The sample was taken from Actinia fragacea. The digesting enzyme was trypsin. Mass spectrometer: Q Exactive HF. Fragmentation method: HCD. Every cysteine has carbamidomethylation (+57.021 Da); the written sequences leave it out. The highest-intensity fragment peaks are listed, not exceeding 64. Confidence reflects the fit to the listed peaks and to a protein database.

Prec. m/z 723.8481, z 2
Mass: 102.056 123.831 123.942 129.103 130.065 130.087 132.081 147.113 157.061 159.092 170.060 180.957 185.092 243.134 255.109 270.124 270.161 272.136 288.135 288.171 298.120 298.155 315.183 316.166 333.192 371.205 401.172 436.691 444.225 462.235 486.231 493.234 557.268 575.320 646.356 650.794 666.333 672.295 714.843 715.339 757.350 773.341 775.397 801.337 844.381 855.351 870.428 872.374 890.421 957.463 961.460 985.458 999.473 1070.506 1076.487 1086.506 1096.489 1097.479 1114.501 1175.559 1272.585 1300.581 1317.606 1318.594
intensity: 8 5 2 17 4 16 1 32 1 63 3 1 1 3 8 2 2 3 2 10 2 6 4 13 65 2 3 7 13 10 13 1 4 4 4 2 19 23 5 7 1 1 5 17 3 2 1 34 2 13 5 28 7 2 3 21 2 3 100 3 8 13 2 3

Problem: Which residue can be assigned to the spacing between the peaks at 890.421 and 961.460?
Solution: Subtraction gives 71.039, which matches the residue mass of alanine (A) (71.037).

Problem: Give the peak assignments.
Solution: y1+ +K 147.113, y2+ +W 333.192, y3+ +E 462.235, y4+ +L 575.320, y5+ +A 646.356, y6+ +E 775.397, y7+ +D 890.421, y8+ +A 961.460, y9+ +D 1076.487, y10+ +V 1175.559, y11++ +R 666.333, b2+ +DR 272.136, b3+ +V 371.205, b4+ +D 486.231, b5+ +A 557.268, b6+ +D 672.295, b7+ +E 801.337, b7++ 401.172, b8+ +A 872.374, b8++ 436.691, b9+ +L 985.458, b9++ 493.234, b10+ +E 1114.501, b11+ +W 1300.581, b11++ 650.794, y1-H2O+ 129.103, y1-NH3+ 130.087, y2-H2O+ 315.183, y2-NH3+ 316.166, y3-H2O+ 444.225, b2-NH3+ 255.109, b8-NH3+ 855.351, b10-H2O+ 1096.489, b10-NH3+ 1097.479, a7+ 773.341, a8+ 844.381, a9+ 957.463, a10+ 1086.506, a11+ 1272.585, parent-H2O++ 714.843, parent-NH3++ 715.339, internal LE 243.134, imm(E) 102.056, imm(W) 159.092

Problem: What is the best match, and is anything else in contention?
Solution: DRVDADEALEWK
Confidence: 99%
Not ruled out: none